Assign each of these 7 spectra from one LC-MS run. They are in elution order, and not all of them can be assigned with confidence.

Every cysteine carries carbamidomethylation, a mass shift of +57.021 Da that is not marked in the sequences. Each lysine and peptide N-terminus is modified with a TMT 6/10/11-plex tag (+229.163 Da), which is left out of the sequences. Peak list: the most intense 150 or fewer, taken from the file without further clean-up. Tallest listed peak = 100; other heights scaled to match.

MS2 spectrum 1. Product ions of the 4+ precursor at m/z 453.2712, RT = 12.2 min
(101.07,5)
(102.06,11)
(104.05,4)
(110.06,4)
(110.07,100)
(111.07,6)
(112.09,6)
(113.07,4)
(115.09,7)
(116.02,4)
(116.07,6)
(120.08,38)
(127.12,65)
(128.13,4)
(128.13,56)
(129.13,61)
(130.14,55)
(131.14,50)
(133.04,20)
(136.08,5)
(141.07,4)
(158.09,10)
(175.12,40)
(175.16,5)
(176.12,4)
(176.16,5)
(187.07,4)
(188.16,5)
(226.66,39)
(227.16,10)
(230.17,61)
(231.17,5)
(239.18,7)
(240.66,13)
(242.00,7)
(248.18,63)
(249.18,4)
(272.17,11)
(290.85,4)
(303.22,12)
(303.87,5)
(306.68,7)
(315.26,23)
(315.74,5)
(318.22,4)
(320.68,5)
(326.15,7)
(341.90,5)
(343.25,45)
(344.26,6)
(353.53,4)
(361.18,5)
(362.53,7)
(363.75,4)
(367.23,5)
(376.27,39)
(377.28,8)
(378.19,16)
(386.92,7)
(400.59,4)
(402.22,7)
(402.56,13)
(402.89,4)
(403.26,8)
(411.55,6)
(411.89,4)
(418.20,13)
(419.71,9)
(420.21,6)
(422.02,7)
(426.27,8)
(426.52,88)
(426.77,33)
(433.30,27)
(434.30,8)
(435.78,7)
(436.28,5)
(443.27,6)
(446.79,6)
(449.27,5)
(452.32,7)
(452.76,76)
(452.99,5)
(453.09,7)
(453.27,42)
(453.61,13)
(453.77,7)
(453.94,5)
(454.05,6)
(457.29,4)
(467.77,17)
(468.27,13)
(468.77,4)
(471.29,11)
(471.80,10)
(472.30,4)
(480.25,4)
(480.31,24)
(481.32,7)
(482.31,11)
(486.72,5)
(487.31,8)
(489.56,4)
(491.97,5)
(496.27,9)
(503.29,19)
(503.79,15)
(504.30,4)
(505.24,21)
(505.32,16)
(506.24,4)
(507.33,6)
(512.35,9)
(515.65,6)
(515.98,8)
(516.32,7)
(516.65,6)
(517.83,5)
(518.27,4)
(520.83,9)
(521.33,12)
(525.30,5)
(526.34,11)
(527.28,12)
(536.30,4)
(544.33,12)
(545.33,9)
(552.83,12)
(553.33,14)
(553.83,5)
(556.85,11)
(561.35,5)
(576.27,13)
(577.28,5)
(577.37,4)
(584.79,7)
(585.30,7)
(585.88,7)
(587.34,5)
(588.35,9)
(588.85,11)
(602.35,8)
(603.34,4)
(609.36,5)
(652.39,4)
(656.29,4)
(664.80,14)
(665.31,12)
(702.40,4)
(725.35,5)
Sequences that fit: none found

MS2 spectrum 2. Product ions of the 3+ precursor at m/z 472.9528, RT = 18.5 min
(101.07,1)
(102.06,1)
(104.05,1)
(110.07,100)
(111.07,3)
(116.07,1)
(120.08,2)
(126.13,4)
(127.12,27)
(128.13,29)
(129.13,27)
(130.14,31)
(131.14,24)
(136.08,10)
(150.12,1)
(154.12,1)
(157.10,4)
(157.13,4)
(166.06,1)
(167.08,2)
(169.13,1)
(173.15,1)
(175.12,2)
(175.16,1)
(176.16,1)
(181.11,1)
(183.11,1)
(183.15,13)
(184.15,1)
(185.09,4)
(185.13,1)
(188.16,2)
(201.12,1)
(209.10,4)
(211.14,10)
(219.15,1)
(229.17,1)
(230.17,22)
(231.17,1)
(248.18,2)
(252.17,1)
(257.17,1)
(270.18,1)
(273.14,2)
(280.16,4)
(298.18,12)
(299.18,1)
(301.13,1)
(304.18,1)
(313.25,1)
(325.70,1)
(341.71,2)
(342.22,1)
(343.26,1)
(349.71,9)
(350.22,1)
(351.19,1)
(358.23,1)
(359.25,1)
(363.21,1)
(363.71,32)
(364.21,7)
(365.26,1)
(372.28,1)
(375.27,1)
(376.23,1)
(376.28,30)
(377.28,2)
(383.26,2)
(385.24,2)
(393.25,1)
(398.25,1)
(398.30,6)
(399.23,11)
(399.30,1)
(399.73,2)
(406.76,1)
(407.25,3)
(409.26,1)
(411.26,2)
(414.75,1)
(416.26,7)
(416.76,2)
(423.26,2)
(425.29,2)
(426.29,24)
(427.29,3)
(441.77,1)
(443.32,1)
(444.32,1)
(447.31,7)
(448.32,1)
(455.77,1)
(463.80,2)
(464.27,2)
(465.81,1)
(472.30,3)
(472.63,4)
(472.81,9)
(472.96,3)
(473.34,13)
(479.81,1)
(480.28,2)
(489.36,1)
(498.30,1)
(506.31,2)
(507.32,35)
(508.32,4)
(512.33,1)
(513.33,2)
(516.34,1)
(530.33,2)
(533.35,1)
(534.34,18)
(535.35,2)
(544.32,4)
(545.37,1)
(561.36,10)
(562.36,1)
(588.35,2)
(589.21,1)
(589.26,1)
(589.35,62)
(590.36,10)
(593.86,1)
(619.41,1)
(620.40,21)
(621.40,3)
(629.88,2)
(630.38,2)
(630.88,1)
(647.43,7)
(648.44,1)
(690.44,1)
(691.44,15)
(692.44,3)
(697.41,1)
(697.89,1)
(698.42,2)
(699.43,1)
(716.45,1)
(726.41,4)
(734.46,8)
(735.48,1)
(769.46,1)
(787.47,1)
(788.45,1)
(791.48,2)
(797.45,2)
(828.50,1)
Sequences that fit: no confident match

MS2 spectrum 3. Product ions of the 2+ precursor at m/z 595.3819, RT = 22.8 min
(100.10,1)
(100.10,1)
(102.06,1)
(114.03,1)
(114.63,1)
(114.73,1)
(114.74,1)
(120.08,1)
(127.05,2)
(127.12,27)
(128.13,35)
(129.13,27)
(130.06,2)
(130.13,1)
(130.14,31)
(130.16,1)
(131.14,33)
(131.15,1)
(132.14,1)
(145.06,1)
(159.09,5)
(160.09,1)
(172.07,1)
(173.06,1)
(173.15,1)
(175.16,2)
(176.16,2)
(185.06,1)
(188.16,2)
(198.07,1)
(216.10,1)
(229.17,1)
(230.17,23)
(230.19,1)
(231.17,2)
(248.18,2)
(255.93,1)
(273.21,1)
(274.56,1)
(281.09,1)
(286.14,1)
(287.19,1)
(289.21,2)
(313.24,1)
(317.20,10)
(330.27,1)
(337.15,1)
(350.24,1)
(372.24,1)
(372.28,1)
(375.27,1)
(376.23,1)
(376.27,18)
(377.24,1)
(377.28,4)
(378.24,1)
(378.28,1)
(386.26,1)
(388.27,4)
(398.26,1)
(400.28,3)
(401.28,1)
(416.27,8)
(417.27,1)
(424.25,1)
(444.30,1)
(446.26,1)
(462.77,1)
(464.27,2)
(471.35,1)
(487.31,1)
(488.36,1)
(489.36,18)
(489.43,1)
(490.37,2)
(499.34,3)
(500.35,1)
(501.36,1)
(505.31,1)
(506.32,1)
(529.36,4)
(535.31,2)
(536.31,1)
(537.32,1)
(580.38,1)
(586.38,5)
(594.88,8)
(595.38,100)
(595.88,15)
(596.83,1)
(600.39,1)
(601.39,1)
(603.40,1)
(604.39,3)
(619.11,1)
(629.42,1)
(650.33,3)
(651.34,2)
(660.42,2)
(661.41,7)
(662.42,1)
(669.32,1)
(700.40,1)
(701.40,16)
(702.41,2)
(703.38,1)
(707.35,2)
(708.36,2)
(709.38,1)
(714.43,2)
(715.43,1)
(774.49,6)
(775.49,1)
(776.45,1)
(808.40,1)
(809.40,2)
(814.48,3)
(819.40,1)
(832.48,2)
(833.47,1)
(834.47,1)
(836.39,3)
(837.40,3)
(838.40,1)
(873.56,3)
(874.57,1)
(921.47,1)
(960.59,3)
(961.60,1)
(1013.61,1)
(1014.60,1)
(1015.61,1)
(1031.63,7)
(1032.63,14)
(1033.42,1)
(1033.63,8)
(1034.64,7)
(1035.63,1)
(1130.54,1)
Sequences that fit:
1. SVLGDIK: 85%
Peaks accounted for: 376.27 (y1), 489.36 (y2), 661.41 (y4), 774.49 (y5), 873.56 (y6), 317.20 (b1), 416.27 (b2), 529.36 (b3), 586.38 (b4), 701.40 (b5), 814.48 (b6), 398.26 (b2-H2O), 289.21 (a1), 388.27 (a2), 501.36 (a3), 595.38 (precursor^2+), 145.06 (GD-CO internal), 173.06 (GD internal), 286.14 (LGD internal), 230.17 (tag ion), 127.12 (reporter), 128.13 (reporter), 129.13 (reporter), 130.13 (reporter), 130.14 (reporter), 131.14 (reporter), 131.15 (reporter), 132.14 (reporter iso1), 231.17 (tag ion iso1), 377.28 (y1 iso1), 378.28 (y1 iso2), 417.27 (b2 iso1), 595.88 (precursor^2+ iso1), 662.42 (y4 iso1), 702.41 (b5 iso1), 874.57 (y6 iso1)

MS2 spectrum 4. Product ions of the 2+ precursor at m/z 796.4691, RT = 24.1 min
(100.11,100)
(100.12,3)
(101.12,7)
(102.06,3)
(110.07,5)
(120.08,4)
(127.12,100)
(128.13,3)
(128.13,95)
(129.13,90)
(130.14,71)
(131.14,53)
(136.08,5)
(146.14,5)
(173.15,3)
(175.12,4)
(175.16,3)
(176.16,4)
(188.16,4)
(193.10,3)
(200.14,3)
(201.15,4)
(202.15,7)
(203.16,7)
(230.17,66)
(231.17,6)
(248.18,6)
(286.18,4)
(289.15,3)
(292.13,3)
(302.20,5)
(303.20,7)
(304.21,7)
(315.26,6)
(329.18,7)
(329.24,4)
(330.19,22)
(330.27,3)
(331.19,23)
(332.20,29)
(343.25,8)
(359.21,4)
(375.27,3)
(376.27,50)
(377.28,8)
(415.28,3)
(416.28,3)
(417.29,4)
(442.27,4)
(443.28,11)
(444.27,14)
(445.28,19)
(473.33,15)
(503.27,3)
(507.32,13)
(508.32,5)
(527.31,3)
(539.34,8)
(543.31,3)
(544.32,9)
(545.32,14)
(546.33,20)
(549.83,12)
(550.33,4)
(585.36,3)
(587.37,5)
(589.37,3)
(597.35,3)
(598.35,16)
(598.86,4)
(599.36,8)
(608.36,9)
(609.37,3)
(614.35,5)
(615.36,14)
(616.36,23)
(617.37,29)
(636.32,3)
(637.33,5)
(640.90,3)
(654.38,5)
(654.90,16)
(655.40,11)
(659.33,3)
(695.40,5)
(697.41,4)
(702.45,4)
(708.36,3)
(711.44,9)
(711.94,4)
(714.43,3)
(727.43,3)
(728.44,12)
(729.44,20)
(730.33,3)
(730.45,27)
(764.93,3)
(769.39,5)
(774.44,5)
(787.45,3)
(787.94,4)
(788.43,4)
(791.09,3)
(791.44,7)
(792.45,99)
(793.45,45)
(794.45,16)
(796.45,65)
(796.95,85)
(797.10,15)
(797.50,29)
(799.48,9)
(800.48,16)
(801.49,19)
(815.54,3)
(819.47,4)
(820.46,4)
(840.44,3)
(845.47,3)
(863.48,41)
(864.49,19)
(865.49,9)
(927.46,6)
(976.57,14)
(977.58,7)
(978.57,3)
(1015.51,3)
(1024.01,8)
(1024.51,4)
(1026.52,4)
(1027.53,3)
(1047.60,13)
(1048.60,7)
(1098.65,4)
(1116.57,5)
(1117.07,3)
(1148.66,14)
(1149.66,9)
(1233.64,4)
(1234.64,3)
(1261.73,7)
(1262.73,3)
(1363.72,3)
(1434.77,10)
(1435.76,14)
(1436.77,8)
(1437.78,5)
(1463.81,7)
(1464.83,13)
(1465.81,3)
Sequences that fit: unidentified

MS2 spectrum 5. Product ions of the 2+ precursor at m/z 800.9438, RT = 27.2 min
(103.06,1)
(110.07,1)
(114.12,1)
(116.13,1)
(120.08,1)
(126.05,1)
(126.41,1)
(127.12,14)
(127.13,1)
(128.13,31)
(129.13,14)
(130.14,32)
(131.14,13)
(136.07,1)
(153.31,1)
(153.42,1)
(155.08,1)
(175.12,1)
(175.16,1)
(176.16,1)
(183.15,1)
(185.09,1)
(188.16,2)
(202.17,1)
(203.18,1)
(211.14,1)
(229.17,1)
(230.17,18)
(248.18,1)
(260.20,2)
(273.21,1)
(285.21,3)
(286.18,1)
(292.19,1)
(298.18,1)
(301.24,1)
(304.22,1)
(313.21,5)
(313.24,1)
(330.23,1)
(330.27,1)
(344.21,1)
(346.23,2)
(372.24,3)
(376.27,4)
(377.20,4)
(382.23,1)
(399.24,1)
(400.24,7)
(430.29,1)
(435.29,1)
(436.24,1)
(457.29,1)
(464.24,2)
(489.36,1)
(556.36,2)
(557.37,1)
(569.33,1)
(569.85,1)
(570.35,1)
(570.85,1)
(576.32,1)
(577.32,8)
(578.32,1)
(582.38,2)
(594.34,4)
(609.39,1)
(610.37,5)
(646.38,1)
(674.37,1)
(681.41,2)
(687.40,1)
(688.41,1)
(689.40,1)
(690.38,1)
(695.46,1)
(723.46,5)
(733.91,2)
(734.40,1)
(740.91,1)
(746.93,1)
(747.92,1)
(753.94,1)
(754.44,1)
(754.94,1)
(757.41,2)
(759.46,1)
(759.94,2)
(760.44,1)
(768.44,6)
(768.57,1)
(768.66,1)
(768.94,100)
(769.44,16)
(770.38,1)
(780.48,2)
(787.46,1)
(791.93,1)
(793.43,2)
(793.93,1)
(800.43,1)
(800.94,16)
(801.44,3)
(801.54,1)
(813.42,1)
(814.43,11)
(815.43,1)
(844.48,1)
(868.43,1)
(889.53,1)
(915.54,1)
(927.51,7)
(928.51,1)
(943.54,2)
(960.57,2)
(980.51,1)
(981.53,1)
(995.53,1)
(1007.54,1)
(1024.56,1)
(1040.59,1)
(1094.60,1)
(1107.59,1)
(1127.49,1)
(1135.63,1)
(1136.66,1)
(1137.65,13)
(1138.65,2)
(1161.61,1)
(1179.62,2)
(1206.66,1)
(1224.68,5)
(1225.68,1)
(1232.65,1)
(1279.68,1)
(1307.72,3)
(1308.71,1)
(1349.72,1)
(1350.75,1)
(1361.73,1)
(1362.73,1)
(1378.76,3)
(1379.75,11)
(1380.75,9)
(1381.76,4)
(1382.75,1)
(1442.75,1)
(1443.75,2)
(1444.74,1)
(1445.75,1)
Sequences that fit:
1. GYGAVHIPFTPGR: 65%
Peaks accounted for: 175.12 (y1), 577.32 (y5), 674.37 (y6), 787.46 (y7), 576.32 (y11^2+), 791.93 (precursor-H2O^2+), 110.07 (imm. H), 120.08 (imm. F), 136.07 (imm. Y), 127.12 (reporter), 127.13 (reporter), 128.13 (reporter), 129.13 (reporter), 130.14 (reporter), 131.14 (reporter), 578.32 (y5 iso1)

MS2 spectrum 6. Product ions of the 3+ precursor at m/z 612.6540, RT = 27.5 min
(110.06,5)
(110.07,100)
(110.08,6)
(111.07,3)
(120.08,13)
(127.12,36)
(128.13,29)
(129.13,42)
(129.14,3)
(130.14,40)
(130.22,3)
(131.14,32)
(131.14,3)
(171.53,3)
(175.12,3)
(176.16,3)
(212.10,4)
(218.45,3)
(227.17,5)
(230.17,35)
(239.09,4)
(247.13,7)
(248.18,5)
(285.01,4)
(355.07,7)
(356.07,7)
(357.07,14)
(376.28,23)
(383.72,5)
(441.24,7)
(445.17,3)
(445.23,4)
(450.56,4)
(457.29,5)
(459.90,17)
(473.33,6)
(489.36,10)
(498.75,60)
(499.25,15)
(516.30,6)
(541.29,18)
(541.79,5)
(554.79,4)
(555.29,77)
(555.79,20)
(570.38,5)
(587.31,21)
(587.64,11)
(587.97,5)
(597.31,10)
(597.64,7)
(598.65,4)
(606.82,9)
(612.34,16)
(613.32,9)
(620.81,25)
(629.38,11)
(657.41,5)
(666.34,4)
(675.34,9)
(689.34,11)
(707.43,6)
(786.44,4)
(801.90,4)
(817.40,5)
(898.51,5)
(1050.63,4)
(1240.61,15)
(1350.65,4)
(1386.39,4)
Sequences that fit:
1. NATLHDDLMHVIID: 85%
From protein: Outer mitochondrial transmembrane helix translocase (ATAD1, F1NT80)
Peaks accounted for: 247.13 (y2), 516.30 (b3), 629.38 (b4), 383.72 (b5^2+), 441.24 (b6^2+), 498.75 (b7^2+), 555.29 (b8^2+), 1240.61 (b9), 620.81 (b9^2+), 689.34 (b10^2+), 227.17 (II internal), 110.07 (imm. H), 230.17 (tag ion), 127.12 (reporter), 128.13 (reporter), 129.13 (reporter), 129.14 (reporter), 130.14 (reporter), 131.14 (reporter), 131.14 (reporter), 111.07 (imm. H iso1), 499.25 (b7^2+ iso1), 555.79 (b8^2+ iso1)

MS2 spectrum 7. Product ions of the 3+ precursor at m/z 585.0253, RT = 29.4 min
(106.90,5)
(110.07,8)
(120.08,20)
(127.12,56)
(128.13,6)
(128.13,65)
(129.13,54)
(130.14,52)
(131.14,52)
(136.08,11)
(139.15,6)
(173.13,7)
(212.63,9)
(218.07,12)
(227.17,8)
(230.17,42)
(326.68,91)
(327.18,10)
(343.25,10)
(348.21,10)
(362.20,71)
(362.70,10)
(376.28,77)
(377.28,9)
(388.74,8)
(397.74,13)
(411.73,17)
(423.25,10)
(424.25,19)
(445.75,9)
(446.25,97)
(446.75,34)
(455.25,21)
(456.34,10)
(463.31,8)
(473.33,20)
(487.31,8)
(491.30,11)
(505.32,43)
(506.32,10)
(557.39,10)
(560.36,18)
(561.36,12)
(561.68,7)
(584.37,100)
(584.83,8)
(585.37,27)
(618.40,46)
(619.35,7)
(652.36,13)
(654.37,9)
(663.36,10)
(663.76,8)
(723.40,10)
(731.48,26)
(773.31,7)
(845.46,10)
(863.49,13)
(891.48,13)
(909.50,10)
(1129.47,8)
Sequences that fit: unknown

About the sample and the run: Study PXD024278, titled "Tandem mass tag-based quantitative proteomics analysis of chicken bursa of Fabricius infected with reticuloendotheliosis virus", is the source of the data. The sample analysed here came from Gallus gallus. Conditions of this sample: strain: specific-pathogen-free chicken; material: bursa of Fabricius; fraction: 5. Enzyme: trypsin. Fragmentation was carried out by HCD, with Q Exactive Plus as the instrument.